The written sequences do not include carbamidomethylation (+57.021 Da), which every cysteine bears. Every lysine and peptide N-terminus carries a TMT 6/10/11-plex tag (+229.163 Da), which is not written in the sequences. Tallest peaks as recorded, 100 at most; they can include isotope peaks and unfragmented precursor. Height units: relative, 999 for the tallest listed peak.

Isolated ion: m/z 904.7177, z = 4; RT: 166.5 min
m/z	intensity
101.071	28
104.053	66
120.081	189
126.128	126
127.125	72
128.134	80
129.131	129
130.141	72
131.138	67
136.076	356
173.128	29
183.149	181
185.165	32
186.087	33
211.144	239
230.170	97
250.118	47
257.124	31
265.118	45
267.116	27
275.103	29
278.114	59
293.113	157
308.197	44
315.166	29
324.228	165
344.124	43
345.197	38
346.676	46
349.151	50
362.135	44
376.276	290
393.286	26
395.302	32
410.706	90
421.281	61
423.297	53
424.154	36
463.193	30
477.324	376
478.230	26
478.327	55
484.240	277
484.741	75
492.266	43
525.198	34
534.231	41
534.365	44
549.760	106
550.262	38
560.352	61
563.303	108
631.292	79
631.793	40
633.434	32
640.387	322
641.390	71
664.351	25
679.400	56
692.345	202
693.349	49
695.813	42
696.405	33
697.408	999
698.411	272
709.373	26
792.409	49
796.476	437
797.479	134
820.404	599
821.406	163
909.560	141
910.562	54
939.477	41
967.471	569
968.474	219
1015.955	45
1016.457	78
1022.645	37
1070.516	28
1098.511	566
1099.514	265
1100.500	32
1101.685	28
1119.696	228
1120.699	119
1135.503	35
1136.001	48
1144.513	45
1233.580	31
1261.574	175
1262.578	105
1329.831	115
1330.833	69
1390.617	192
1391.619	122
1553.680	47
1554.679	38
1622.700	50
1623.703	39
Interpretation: DFAEQFMYEYSINYGQAPLPLLVGYTK
Estimated confidence: 99%
Other candidates: none
Modifications: only the fixed ones | Molecular formula: C165[13C]8H253N33[15N]2O47S | Cleavages seen: 19 of 26 | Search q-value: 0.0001 | Measured neutral mass: 3614.842 Da
Peak labels:
immonium Q	101.071
immonium M	104.053
immonium F	120.081
reporter ion	126.128
reporter ion	127.125
reporter ion	128.134
reporter ion	129.131
reporter ion	130.141
reporter ion	131.138
immonium Y	136.076
int(PL-CO)	183.149
int(GQ)	186.087
int(PL)	211.144
intact tag	230.170
int(NY-CO)	250.118
int(GQA)	257.124
int(YT)	265.118
int(YE-H2O)	275.103
int(NY)	278.114
int(YE)	293.113
int(PLP)	308.197
int(SIN)	315.166
int(LPL)	324.228
b1	345.197
int(YGQ)	349.151
y1	376.276
int(PLPL)	421.281
int(PLLV)	423.297
int(MYE)	424.154
int(NYGQ)	463.193
y2	477.324
int(YSIN)	478.230
y2 13C	478.327
b2	492.266
int(PLPLL)	534.365
y8++	560.352
b3	563.303
int(PLPLLV)	633.434
y3	640.387
y3 13C	641.390
a4	664.351
y4-H2O	679.400
b4	692.345
b4 13C	693.349
y4	697.408
y4 13C	698.411
a5	792.409
y5	796.476
y5 13C	797.479
b5	820.404
b5 13C	821.406
y6	909.560
y6 13C	910.562
a6	939.477
b6	967.471
b6 13C	968.474
y7	1022.645
a7	1070.516
b7	1098.511
b7 13C	1099.514
y8-H2O	1101.685
y8	1119.696
y8 13C	1120.699
a8	1233.580
b8	1261.574
b8 13C	1262.578
y10	1329.831
y10 13C	1330.833
b9	1390.617
b9 13C	1391.619
b10	1553.680
b10 13C	1554.679
b11-H2O	1622.700
b11-H2O 13C	1623.703

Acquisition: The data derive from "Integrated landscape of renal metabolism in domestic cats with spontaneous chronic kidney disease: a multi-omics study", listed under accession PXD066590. Sample: Felis catus. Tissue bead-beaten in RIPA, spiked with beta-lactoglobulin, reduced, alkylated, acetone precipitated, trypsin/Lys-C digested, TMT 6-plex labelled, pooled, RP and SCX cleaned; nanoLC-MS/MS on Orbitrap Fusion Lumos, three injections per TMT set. Sample details: material: kidney medulla. The proteins had been digested by trypsin. What were the spectra measured on? Orbitrap Fusion Lumos.